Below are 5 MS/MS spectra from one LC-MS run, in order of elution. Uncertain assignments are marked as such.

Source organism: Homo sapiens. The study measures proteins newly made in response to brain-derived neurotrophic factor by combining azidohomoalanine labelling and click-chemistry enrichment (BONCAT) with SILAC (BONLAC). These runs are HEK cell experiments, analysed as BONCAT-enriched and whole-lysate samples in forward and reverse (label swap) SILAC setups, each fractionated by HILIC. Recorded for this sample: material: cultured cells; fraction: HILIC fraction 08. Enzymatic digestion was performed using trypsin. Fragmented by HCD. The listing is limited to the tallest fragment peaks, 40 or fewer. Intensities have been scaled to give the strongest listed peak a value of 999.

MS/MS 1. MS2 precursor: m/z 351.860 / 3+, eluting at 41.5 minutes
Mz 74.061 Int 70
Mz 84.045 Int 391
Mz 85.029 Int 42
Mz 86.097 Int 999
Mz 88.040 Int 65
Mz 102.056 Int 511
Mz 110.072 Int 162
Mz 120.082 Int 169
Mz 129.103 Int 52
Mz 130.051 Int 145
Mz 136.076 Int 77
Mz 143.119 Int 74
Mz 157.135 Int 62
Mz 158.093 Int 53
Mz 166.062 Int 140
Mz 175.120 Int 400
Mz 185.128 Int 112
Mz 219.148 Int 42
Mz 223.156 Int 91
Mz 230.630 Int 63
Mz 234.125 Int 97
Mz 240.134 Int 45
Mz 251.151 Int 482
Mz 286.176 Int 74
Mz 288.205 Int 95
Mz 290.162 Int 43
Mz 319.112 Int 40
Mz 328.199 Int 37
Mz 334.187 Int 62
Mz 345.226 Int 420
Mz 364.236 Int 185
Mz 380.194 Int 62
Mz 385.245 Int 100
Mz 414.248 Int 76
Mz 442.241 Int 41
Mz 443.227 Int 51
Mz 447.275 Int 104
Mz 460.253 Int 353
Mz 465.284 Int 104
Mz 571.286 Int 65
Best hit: IHLTEN[Deamidated]GIR
Match confidence: 90%
Fragment assignments:
74.061: imm. T
84.045: imm. E-H2O
86.097: imm. L/I
102.056: imm. E
110.072: imm. H
158.093: y1-NH3
175.120: y1
223.156: a2
230.630: y4^2
251.151: b2
288.205: y2
328.199: y3-NH3
345.226: y3
364.236: b3
442.241: y4-H2O
443.227: y4-NH3
447.275: b4-H2O
460.253: y4
465.284: b4
571.286: y5-H2O

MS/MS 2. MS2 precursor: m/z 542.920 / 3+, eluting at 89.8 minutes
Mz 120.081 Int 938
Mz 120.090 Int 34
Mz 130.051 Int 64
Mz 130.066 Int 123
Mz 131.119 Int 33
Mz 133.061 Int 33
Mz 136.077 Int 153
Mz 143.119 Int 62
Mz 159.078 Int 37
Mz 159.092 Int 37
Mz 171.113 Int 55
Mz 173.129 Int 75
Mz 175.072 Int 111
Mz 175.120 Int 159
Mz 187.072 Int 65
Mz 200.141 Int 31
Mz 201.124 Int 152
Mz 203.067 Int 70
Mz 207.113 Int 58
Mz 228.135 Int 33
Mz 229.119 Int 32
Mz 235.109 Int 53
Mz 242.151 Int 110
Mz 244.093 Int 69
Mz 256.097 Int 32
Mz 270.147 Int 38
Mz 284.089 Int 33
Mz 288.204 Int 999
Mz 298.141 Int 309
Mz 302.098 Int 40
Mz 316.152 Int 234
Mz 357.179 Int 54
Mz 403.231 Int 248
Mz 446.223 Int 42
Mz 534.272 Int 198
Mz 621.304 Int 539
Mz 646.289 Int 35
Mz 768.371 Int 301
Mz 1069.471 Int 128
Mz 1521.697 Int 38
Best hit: DSLLQDGEFSMDLR picked at isotope +1
Match confidence: 45%
Alternatives: DSLLQ[Deamidated]DGEFSMDLR - 45%
Fragment assignments (top candidate):
120.081: imm. F
159.078: internal GE-CO
173.129: internal SL-CO
175.072: a2
175.120: y1
187.072: internal GE
201.124: internal SL
203.067: b2
207.113: internal FS-CO
229.119: internal DL
235.109: internal FS
242.151: internal LQ
244.093: internal QD
284.089: internal DGE-H2O
288.204: y2
298.141: b3-H2O
302.098: internal DGE
316.152: b3
357.179: internal LQD
403.231: y3
534.272: y4
621.304: y5
768.371: y6
1069.471: y9

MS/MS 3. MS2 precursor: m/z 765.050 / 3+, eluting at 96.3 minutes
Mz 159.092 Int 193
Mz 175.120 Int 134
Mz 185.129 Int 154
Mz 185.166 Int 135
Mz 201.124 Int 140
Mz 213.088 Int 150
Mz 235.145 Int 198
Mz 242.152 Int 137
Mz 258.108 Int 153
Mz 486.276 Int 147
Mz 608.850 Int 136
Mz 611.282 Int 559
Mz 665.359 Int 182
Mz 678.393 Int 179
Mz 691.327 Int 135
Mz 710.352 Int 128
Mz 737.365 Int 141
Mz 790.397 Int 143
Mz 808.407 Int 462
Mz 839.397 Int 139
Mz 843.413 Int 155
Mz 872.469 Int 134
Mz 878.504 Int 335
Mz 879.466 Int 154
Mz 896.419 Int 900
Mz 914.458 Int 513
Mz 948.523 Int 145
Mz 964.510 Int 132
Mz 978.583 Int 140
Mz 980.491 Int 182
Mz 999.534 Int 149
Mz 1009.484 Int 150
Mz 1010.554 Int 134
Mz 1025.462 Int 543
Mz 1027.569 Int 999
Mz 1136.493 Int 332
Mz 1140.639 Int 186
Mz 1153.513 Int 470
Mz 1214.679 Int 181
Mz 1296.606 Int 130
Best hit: PSHFLNFALLQEGEVYSADR
Match confidence: 90%
Fragment assignments:
175.120: y1
185.129: internal AL
242.152: internal LQ
258.108: internal QE
611.282: y5
710.352: y6
790.397: y14-H2O^2
839.397: y7
843.413: b7
896.419: y8
914.458: b8
1025.462: y9
1136.493: y10-NH3
1140.639: b10
1153.513: y10

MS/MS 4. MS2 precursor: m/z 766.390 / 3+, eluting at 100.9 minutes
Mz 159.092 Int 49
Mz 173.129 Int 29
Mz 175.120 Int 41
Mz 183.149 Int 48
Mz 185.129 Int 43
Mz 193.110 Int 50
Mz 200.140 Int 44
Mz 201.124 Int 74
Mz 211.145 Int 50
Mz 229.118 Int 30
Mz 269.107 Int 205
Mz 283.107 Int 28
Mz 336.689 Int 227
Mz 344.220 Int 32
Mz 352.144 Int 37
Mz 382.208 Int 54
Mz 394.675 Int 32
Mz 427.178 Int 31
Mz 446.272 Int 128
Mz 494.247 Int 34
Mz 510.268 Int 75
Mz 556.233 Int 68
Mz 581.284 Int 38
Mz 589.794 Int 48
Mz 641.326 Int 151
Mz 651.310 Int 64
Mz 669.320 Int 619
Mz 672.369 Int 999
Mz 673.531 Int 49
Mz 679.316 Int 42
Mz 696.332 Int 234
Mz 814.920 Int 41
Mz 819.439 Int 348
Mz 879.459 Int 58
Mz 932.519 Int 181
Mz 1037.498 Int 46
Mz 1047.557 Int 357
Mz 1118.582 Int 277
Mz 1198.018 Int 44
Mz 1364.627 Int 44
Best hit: HMTWIPLGNQADLFPEGTIR picked at isotope +1
Match confidence: 45%
Alternatives: HMTWIPLGN[Deamidated]QADLFPEGTIR - 25%; HMTWIPLGNQ[Deamidated]ADLFPEGTIR - 20%
Fragment assignments (top candidate):
159.092: imm. W
175.120: y1
183.149: internal IP-CO
201.124: internal DL-CO
211.145: internal IP
229.118: internal DL
269.107: b2
336.689: y6^2
352.144: b3-H2O
382.208: internal PLGN
446.272: y4
510.268: internal PLGNQ
556.233: b4
581.284: b10-NH3^2
589.794: b10^2
641.326: a5
651.310: b5-H2O
669.320: b5
672.369: y6
819.439: y7
879.459: b7
932.519: y8
1047.557: y9
1118.582: y10

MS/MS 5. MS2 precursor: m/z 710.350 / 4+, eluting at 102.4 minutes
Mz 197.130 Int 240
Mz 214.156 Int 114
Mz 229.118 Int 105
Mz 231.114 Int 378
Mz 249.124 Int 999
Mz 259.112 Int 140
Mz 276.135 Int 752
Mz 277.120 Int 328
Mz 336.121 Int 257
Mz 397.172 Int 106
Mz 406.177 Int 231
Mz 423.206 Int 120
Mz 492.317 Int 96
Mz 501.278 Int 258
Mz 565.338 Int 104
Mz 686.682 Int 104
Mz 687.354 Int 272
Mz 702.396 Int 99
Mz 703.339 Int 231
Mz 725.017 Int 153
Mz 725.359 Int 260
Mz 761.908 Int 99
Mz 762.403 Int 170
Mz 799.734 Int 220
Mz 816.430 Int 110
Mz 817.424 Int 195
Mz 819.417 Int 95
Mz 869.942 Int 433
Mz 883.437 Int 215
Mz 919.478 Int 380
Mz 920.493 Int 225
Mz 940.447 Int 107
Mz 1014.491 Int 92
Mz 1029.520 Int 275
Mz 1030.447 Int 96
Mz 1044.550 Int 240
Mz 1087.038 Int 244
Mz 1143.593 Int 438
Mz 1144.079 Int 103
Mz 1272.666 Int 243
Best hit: EFFQ[Deamidated]IDGYVTDHIEVVQDHSALFK
Match confidence: 55%
Alternatives: EFFQIDGYVTDHIEVVQDHSALFK picked at isotope +1 - 45%
Fragment assignments (top candidate):
229.118: internal ID
249.124: a2
259.112: b2-H2O
277.120: b2
336.121: internal DGY
406.177: b3-H2O
565.338: y5
686.682: y18^3
702.396: y6
725.017: y19^3
761.908: y13^2
762.403: y13^2+i
817.424: y7
819.417: y14^2
869.942: y15^2
919.478: y16^2
1029.520: y18^2
1044.550: y9
1087.038: y19^2
1272.666: y11